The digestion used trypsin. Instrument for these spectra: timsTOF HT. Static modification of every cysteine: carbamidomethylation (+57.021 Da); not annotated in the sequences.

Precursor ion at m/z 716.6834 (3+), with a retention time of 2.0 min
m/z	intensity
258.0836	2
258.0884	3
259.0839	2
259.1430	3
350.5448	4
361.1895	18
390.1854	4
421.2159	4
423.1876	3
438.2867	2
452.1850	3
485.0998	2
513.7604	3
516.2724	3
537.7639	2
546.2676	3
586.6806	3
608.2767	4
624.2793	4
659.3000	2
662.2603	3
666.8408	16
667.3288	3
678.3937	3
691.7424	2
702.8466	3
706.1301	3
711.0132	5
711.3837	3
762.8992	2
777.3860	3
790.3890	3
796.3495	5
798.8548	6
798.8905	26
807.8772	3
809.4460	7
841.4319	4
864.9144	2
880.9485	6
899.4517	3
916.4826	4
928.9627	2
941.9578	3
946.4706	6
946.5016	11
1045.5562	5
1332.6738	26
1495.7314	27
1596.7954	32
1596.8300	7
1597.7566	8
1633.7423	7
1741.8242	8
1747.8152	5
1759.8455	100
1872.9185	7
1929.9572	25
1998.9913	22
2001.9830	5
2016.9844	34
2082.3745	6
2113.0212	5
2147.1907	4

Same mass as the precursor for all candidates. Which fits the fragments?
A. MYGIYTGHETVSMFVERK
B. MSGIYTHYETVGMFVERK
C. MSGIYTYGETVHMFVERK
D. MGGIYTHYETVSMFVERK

MSGIYTYGETVHMFVERK, listed as C. Number of matched b and y ions: 3 for A, 9 for B, 13 for C and 3 for D.

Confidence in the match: firm
Fragment annotation:
| m/z | ion |
|---|---|
| 258.0884 | b3-H2O |
| 666.8408 | y11²⁺ |
| 678.3937 | y5 |
| 711.0132 | precursor-NH3³⁺ |
| 790.3890 | y13-NH3²⁺ |
| 798.8905 | y13²⁺ |
| 809.4460 | y6 |
| 946.5016 | y7 |
| 1045.5562 | y8 |
| 1332.6738 | y11 |
| 1495.7314 | y12 |
| 1596.7954 | y13 |
| 1741.8242 | y14-H2O |
| 1759.8455 | y14 |
| 1872.9185 | y15 |
| 1929.9572 | y16 |
| 1998.9913 | y17-H2O |
| 2016.9844 | y17 |